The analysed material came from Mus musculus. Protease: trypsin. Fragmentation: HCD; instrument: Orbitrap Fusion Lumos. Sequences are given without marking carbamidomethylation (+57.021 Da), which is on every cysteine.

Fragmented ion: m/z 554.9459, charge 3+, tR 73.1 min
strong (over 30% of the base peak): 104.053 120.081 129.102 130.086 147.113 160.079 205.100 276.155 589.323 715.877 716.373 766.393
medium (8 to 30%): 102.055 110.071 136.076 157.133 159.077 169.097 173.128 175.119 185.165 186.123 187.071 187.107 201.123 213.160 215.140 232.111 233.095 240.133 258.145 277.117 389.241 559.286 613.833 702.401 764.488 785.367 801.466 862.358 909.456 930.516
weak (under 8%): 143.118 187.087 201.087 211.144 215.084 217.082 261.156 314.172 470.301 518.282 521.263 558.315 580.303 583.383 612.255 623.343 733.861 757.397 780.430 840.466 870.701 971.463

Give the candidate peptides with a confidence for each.
MTGEEGKEVIAEIEK
Certainty: confident, 99%

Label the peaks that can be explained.
immonium E at 102.055 | immonium M at 104.053 | y1-H2O at 129.102 | y1-NH3 at 130.086 | y1 at 147.113 | int(TG) at 159.077 | int(VI-CO) at 185.165 | int(GK) at 186.123 | int(GE) at 187.071 | int(AE) at 201.087 | a2 at 205.100 | int(VI) at 213.160 | b2-H2O at 215.084 | b2 at 233.095 | y2-H2O at 258.145 | y2 at 276.155 | int(IAE) at 314.172 | y3 at 389.241 | y4 at 518.282 | y10^2 at 558.315 | y5 at 589.323 | y11-H2O^2 at 613.833 | y6 at 702.401 | y13^2 at 715.877 | y13^2+i at 716.373 | y14-H2O^2 at 757.397 | y14^2 at 766.393 | y7 at 801.466 | b8 at 862.358 | y8 at 930.516

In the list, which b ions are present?
b2 and b8.